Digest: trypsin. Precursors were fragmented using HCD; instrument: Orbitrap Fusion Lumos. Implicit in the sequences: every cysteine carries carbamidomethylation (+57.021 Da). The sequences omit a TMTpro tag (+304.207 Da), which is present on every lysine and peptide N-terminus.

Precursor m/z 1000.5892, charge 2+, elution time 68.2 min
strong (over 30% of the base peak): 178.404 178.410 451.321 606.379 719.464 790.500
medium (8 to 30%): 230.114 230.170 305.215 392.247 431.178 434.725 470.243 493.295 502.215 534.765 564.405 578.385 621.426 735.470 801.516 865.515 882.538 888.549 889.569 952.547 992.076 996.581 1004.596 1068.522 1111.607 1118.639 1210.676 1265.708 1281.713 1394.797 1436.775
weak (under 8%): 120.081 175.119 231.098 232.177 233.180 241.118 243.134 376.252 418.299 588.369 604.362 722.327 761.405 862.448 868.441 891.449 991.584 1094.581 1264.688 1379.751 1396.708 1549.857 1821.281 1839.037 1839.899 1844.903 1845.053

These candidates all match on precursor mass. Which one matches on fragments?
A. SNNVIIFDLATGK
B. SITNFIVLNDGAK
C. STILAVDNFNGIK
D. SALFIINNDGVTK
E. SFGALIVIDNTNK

C, which is STILAVDNFNGIK.

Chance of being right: 0.99
Fragment matches:
- immonium F, 120.081
- whole tag, 305.215
- b1, 392.247
- y1, 451.321
- b2, 493.295
- y2, 564.405
- a3, 578.385
- b3-H2O, 588.369
- b3, 606.379
- y3, 621.426
- b4, 719.464
- y4, 735.470
- b5, 790.500
- y5-NH3, 865.515
- y5, 882.538
- b6, 889.569
- prec-H2O(2+), 991.584
- prec-NH3(2+), 992.076
- y6, 996.581
- b7, 1004.596
- y7-NH3, 1094.581
- y7, 1111.607
- b8, 1118.639
- y8, 1210.676
- y9-NH3, 1264.688
- b9, 1265.708
- y9, 1281.713
- b10, 1379.751
- y10, 1394.797
- b11, 1436.775
- b12, 1549.857